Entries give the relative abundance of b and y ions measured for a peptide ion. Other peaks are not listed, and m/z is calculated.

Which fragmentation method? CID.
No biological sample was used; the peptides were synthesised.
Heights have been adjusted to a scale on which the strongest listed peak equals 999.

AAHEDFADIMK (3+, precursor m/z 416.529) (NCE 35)
> (147.113,50) y1
> (253.636,120) y4++
> (262.609,60) b5++
> (278.153,130) y2
> (280.140,40) b3
> (289.154,190) y5++
> (336.143,290) b6++
> (362.689,170) y6++
> (371.661,460) b7++
> (391.237,210) y3
> (409.183,20) b4
> (420.202,10) y7++
> (429.175,120) b8++
> (485.717,90) b9++
> (506.264,999) y4
> (524.210,100) b5
> (551.237,30) b10++
> (553.253,40) y9++
> (577.301,460) y5
> (588.771,80) y10++
> (671.278,290) b6
> (724.370,40) y6
> (742.315,70) b7
> (857.342,50) b8
> (970.427,20) b9

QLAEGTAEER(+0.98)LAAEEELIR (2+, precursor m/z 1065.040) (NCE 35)
> (401.287,100) y3
> (530.330,180) y4
> (600.299,210) b6
> (635.817,20) b12++
> (659.372,240) y5
> (665.354,330) y11++
> (729.875,10) y12++
> (765.394,50) y13++
> (788.415,70) y6
> (800.378,20) b8
> (815.918,40) y14++
> (844.429,999) y15++
> (859.452,140) y7
> (864.900,10) b16++
> (908.950,40) y16++
> (929.421,20) b9
> (930.489,200) y8
> (944.468,70) y17++
> (1001.010,509) y18++
> (1043.573,300) y9
> (1086.506,50) b10
> (1199.590,110) b11
> (1200.658,40) y10
> (1270.627,70) b12
> (1329.701,30) y11
> (1341.664,60) b13
> (1470.707,210) b14
> (1599.750,160) b15
> (1728.792,120) b16
> (1841.876,50) b17
> (1954.960,120) b18

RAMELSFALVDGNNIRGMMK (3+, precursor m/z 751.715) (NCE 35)
> (233.611,30) y4++
> (278.153,90) y2
> (301.160,30) b5++
> (311.662,80) y5++
> (359.186,60) b3
> (368.204,60) y6++
> (409.194,230) y3
> (418.210,40) b7++
> (425.225,110) y7++
> (453.729,120) b8++
> (466.215,120) y4
> (482.247,90) y8++
> (488.229,60) b4
> (510.271,180) b9++
> (510.758,889) y9++
> (559.805,110) b10++
> (568.271,170) y10++
> (601.313,250) b5
> (617.805,390) y11++
> (622.316,260) y5
> (645.829,100) b12++
> (674.347,400) y12++
> (688.345,180) b6
> (702.851,300) b13++
> (735.400,509) y6
> (783.400,60) y14++
> (835.413,490) b7
> (849.443,180) y7
> (883.458,170) y16++
> (894.465,330) b16++
> (906.450,999) b8
> (922.975,230) b17++
> (963.486,210) y8
> (988.496,789) b18++
> (1013.500,140) y18++
> (1019.534,999) b9
> (1020.508,799) y9
> (1049.018,140) y19++
> (1054.016,609) b19++
> (1118.603,440) b10
> (1135.535,769) y10
> (1233.630,809) b11
> (1234.603,559) y11
> (1347.687,80) y12
> (1404.694,20) b13
> (1631.821,20) b15

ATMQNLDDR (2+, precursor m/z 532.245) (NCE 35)
> (173.092,60) b2
> (175.119,60) y1
> (259.632,100) y4++
> (290.146,220) y2
> (304.133,30) b3
> (316.654,10) y5++
> (380.683,40) y6++
> (405.173,320) y3
> (432.191,130) b4
> (446.203,999) y7++
> (496.727,200) y8++
> (518.257,290) y4
> (546.234,60) b5
> (632.300,460) y5
> (659.318,80) b6
> (760.358,350) y6
> (774.345,140) b7
> (889.372,40) b8
> (891.399,240) y7

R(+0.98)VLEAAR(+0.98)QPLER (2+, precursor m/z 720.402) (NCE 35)
> (257.161,40) b2
> (304.162,50) y2
> (370.245,50) b3
> (417.246,20) y3
> (471.262,20) y8++
> (499.287,50) b4
> (514.298,999) y4
> (535.783,40) y9++
> (570.325,80) b5
> (592.325,80) y10++
> (633.346,20) b11++
> (641.362,100) b6
> (642.357,639) y5
> (798.447,110) b7
> (799.442,250) y6
> (870.479,230) y7
> (926.505,230) b8
> (941.516,200) y8
> (1070.559,150) y9
> (1136.642,30) b10
> (1183.643,150) y10
> (1265.685,70) b11

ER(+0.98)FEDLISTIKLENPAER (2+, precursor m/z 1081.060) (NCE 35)
> (472.251,160) y4
> (586.294,529) y5
> (629.344,10) y11++
> (678.273,30) b5
> (685.886,20) y12++
> (715.337,390) y6
> (742.428,370) y13++
> (791.357,40) b6
> (799.941,140) y14++
> (828.421,669) y7
> (864.462,80) y15++
> (904.441,20) b7
> (937.997,999) y16++
> (956.516,659) y8
> (991.473,40) b8
> (994.005,20) b17++
> (1016.539,60) y17++
> (1069.600,220) y9
> (1092.521,10) b9
> (1170.648,340) y10
> (1205.605,20) b10
> (1257.680,839) y11
> (1370.764,280) y12
> (1446.784,60) b12
> (1483.848,290) y13
> (1575.826,120) b13
> (1598.875,80) y14
> (1689.869,30) b14
> (1727.917,30) y15
> (1874.986,40) y16
> (1987.002,40) b17

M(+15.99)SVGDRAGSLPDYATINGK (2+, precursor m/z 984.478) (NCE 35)
> (318.177,210) y3
> (334.143,40) b3
> (391.165,10) b4
> (431.261,110) y4
> (506.192,70) b5
> (532.309,210) y5
> (589.806,20) y11++
> (601.777,30) b12++
> (603.346,180) y6
> (618.317,10) y12++
> (653.836,20) y13++
> (662.293,80) b6
> (683.309,60) b13++
> (718.827,80) b14++
> (731.886,539) y14++
> (733.330,40) b7
> (766.409,999) y7
> (769.351,70) b15++
> (789.400,40) y15++
> (790.351,70) b8
> (817.910,120) y16++
> (825.893,30) b16++
> (867.444,150) y17++
> (877.383,210) b9
> (881.436,70) y8
> (882.915,80) b17++
> (910.961,170) y18++
> (978.489,50) y9
> (990.467,370) b10
> (1087.520,30) b11
> (1091.573,110) y10
> (1178.605,40) y11
> (1202.547,999) b12
> (1235.627,70) y12
> (1306.664,90) y13
> (1365.610,220) b13
> (1436.647,370) b14
> (1462.765,220) y14
> (1537.695,110) b15
> (1577.792,10) y15
> (1634.813,50) y16
> (1650.779,320) b16
> (1733.882,10) y17
> (1764.822,80) b17
> (1821.844,30) b18

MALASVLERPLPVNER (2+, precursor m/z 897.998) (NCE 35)
> (304.162,10) y2
> (316.169,60) b3
> (387.206,20) b4
> (418.204,30) y3
> (490.785,330) y8++
> (517.273,10) y4
> (534.797,10) b10++
> (555.307,80) y9++
> (573.307,40) b6
> (591.339,20) b11++
> (611.849,50) y10++
> (614.326,270) y5
> (661.383,60) y11++
> (686.391,20) b7
> (689.400,20) b13++
> (704.899,70) y12++
> (727.410,30) y6
> (740.418,60) y13++
> (746.421,20) b14++
> (796.960,90) y14++
> (810.943,20) b15++
> (815.433,50) b8
> (824.462,999) y7
> (832.478,110) y15++
> (971.534,370) b9
> (980.564,180) y8
> (1068.587,20) b10
> (1109.606,20) y9
> (1181.671,410) b11
> (1222.690,30) y10
> (1278.724,10) b12
> (1321.759,20) y11
> (1377.792,120) b13
> (1479.828,20) y13
> (1491.835,90) b14
> (1592.912,120) y14
> (1620.878,490) b15